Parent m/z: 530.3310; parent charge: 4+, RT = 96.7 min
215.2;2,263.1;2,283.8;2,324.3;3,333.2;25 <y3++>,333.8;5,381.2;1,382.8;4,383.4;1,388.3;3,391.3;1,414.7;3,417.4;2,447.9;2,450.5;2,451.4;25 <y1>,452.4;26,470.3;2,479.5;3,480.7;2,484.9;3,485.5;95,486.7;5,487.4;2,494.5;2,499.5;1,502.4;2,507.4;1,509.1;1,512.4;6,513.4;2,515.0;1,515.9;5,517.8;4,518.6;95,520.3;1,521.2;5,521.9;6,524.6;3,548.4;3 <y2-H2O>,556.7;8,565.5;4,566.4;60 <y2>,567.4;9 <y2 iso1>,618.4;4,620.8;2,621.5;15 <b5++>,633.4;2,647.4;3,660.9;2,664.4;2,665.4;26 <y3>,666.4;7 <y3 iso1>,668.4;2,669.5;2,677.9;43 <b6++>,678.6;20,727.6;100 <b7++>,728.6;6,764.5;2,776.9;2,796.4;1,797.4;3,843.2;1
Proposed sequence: [TMTpro]-K[TMTpro]LFDELVVDK[TMTpro] (0.99)
Elemental formula: C80[13C]21H167N15[15N]6O26
Calculated monoisotopic mass: 2117.2918 Da
Precursor mass error: +1.5 ppm
Matched intensity: 46%
Bonds covered: 5 of 9
Order not shown by the fragments: K1-E5

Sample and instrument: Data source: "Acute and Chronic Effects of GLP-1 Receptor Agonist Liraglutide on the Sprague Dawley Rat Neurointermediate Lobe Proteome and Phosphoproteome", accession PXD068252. Material from Rattus norvegicus was analysed. Recorded for this sample: material: neurointermediate lobe of pituitary; strain: Sprague Dawley; fraction: 12. The protein sample was treated with trypsin for digestion. Spectra were acquired by CID fragmentation; the instrument was Orbitrap Fusion Lumos. Fragment m/z values are accurate only to about 0.5.